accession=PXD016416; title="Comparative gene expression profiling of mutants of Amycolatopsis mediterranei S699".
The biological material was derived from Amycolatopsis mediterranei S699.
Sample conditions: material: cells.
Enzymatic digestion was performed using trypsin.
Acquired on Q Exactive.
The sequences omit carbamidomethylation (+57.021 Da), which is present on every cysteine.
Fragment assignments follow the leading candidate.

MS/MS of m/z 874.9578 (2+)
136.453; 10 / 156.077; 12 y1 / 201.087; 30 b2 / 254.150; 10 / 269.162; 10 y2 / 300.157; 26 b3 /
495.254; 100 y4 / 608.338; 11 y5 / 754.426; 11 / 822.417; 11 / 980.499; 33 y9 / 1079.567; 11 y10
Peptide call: EAVLEQVASDVLPELH
Match probability: 99%
Modifications: none; Mass error: +1.0 ppm; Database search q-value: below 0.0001; Source protein: Luciferase family protein (RAM_01125, A0A9R0NQE7); Organism: Amycolatopsis mediterranei